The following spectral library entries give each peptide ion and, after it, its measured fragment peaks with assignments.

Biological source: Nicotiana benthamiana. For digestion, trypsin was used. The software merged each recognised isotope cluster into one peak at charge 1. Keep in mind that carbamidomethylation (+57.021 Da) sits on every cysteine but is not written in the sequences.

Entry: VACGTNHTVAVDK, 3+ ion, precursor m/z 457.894
• 101.071 → 175
• 101.107 → 83 (K immonium)
• 110.071 → 234 (H immonium)
• 112.087 → 102
• 115.086 → 96
• 120.081 → 77
• 127.086 → 94
• 129.102 → 999 (y1-H2O)
• 130.086 → 263 (y1-NH3)
• 131.081 → 72
• 133.043 → 253 (C(cam) immonium)
• 136.075 → 73
• 143.118 → 612 (a2)
• 147.113 → 592 (y1)
• 155.081 → 190
• 156.077 → 172
• 158.092 → 101
• 159.076 → 114
• 169.133 → 166
• 171.113 → 447 (b2)
• 175.119 → 587
• 185.128 → 82
• 197.128 → 97
• 215.114 → 99
• 226.118 → 82
• 244.165 → 692
• 253.130 → 104
• 257.161 → 117
• 262.139 → 422 (y2)
• 272.171 → 298
• 310.151 → 136
• 361.208 → 110 (y3)
• 370.203 → 86
• 381.187 → 78
• 385.211 → 96 (y7++)
• 432.244 → 145 (y4)
• 440.283 → 440
• 448.249 → 120
• 449.218 → 93
• 514.316 → 82
• 517.271 → 176
• 523.260 → 103
• 531.313 → 81 (y5)
• 547.228 → 349
• 629.361 → 195
• 632.360 → 114 (y6)
• 638.288 → 351
• 661.330 → 82
• 667.351 → 106
• 672.384 → 72
• 717.412 → 89
• 742.445 → 108
• 759.421 → 193
• 769.417 → 98 (y7)
• 785.355 → 442
• 800.382 → 96
• 816.438 → 385
• 818.455 → 127
• 841.361 → 165 (b8)
• 1041.534 → 293 (y10)
• 1184.540 → 109 (y11-NH3)
• 1201.562 → 459 (y11)
• 1254.581 → 77 (y12-H2O)
• 1272.598 → 487 (y12)
Conf.: 99%

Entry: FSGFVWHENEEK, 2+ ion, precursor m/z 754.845
• 101.071 → 113
• 110.071 → 43 (H immonium)
• 116.071 → 48
• 120.081 → 308 (F immonium)
• 129.102 → 111 (y1-H2O)
• 130.086 → 70 (y1-NH3)
• 147.113 → 156 (y1)
• 155.081 → 44
• 159.092 → 44 (W immonium)
• 169.097 → 80
• 175.119 → 145
• 199.108 → 60
• 207.113 → 92 (a2)
• 227.103 → 127
• 235.107 → 83 (b2)
• 245.128 → 94
• 252.134 → 42
• 258.145 → 75 (y2-H2O)
• 263.139 → 236
• 270.145 → 103
• 273.119 → 242
• 276.155 → 84 (y2)
• 291.134 → 84
• 292.129 → 139 (b3)
• 304.161 → 51
• 328.150 → 120
• 371.187 → 56
• 373.211 → 42
• 411.202 → 181 (a4)
• 419.194 → 50
• 439.197 → 101 (b4)
• 458.204 → 49
• 476.212 → 47
• 510.271 → 45
• 519.242 → 88 (y4)
• 531.287 → 88
• 600.318 → 69
• 648.283 → 121 (y5)
• 698.356 → 47
• 701.394 → 235
• 723.349 → 70
• 736.872 → 48
• 785.341 → 304 (y6)
• 838.451 → 147
• 870.428 → 88
• 935.504 → 293
• 971.420 → 519 (y7)
• 1032.557 → 999
• 1070.488 → 244 (y8)
• 1089.580 → 892
• 1180.636 → 69
• 1180.644 → 167
• 1200.614 → 323
• 1200.624 → 45
• 1217.640 → 348
• 1233.529 → 68 (b10)
• 1274.579 → 273 (y10)
• 1361.610 → 245 (y11)
• 1362.581 → 47 (b11)
• 1364.705 → 144
• 1449.778 → 243
• 1463.739 → 239
• 1489.757 → 780
• 1718.906 → 73
Conf.: 99%

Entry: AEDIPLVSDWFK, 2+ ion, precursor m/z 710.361
• 102.055 → 19 (E immonium)
• 120.081 → 28 (F immonium)
• 129.102 → 17 (y1-H2O)
• 136.076 → 13
• 147.113 → 25 (y1)
• 155.081 → 19
• 159.092 → 13 (W immonium)
• 173.092 → 93 (a2)
• 183.149 → 33 (internal IP-CO)
• 201.087 → 159 (b2)
• 201.123 → 113 (internal DI-CO)
• 211.144 → 38 (internal IP)
• 229.118 → 13 (internal DI)
• 244.129 → 23
• 245.077 → 39 (internal ED)
• 294.181 → 18 (y2)
• 298.103 → 19 (b3-H2O)
• 310.212 → 23 (internal PLV)
• 316.114 → 690 (b3)
• 389.145 → 16 (internal SDW)
• 401.203 → 138 (a4)
• 429.197 → 28 (b4)
• 480.260 → 51 (y3)
• 512.271 → 44 (internal PLVSD)
• 595.285 → 26 (y4)
• 670.355 → 22
• 682.318 → 96 (y5)
• 698.350 → 38 (internal PLVSDW)
• 712.312 → 12
• 781.387 → 87 (y6)
• 817.424 → 15
• 845.417 → 30
• 894.469 → 57 (y7)
• 973.516 → 22 (y8-H2O)
• 991.524 → 999 (y8)
• 1104.606 → 19 (y9)
• 1219.635 → 69 (y10)
• 1418.667 → 23
Conf.: 99%